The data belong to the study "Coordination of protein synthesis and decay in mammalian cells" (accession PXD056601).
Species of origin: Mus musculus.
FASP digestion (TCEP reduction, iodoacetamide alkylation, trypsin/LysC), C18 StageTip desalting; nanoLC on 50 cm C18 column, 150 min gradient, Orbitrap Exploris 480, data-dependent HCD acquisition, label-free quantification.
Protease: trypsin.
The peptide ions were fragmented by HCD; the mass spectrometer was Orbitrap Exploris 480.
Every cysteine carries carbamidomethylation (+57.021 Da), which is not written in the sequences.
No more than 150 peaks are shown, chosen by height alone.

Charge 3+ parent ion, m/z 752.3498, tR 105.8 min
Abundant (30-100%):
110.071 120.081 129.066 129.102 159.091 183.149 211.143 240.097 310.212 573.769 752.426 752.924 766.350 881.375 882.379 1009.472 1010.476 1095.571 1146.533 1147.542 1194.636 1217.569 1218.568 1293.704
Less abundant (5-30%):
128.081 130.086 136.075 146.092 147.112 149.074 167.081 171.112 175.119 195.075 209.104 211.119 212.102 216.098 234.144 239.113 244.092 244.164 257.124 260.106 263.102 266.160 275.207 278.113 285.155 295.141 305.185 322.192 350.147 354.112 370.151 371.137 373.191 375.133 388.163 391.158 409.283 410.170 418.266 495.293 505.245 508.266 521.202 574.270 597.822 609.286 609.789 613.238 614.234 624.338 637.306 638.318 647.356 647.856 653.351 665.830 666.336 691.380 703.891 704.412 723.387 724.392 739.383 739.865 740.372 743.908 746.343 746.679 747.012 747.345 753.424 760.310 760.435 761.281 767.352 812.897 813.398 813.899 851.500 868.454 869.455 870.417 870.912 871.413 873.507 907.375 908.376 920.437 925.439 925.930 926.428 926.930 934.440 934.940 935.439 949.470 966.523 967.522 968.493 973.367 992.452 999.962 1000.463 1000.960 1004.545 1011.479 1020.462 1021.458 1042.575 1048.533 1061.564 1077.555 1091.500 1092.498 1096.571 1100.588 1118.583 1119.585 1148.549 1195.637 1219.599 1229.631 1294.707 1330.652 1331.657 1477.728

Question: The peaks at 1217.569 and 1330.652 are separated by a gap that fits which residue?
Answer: The step is 113.083; leucine or isoleucine (L/I) has residue mass 113.084 and matches it.

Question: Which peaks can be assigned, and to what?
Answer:
175.119 y1+
508.266 y3+
637.306 y4+
766.350 y5+
881.375 y6+
1009.472 y7+
505.245 y7++
1146.533 y8+
573.769 y8++
1217.569 y9+
609.286 y9++
1330.652 y10+
665.830 y10++
1477.728 y11+
812.897 y12++
870.417 y13++
934.440 y14++
999.962 y15++
257.124 b2+
388.163 b3+
992.452 y7-NH3+
925.439 y14-H2O++
925.930 y14-NH3++
239.113 b2-H2O+
240.097 b2-NH3+
370.151 b3-H2O+
371.137 b3-NH3+
613.238 b5-H2O+
760.310 b6-H2O+
907.375 b7-H2O+
1020.462 b8-H2O+
1091.500 b9-H2O+
746.343 precursor-H2O+++
209.104 internal-AH
216.098 internal-QD-CO
244.092 internal-QD
260.106 internal-QM
263.102 internal-DF
266.160 internal-HK
295.141 internal-FF
375.133 internal-MQD
391.158 internal-QDF
410.170 internal-DFF
110.071 immonium H
120.081 immonium F
159.091 immonium W
574.270 y8++ isotope
609.789 y9++ isotope
666.336 y10++ isotope
746.679 precursor-H2O+++ isotope
747.012 precursor-H2O+++ 2nd isotope
747.345 precursor-H2O+++ 3rd isotope
767.352 y5+ isotope
813.398 y12++ isotope
813.899 y12++ 2nd isotope
870.912 y13++ isotope
871.413 y13++ 2nd isotope
882.379 y6+ isotope
908.376 b7-H2O+ isotope
926.428 y14-NH3++ isotope
926.930 y14-NH3++ 2nd isotope
934.940 y14++ isotope
935.439 y14++ 2nd isotope
1000.463 y15++ isotope
1000.960 y15++ 2nd isotope
1010.476 y7+ isotope
1011.479 y7+ 2nd isotope
1021.458 b8-H2O+ isotope
1092.498 b9-H2O+ isotope
1147.542 y8+ isotope
1148.549 y8+ 2nd isotope
1218.568 y9+ isotope
1331.657 y10+ isotope

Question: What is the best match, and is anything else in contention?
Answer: QQMQDFFLAHKDEEWFR (confident, 99%)
Likely also present: IGNTGGMLDNILASK (2+), giving y1+ 147.112, b2+ 171.112, y2+ 234.144, b3+ 285.155, y4+ 418.266, y8+ 873.507, y9+ 1004.545, y10+ 1061.564, y11+ 1118.583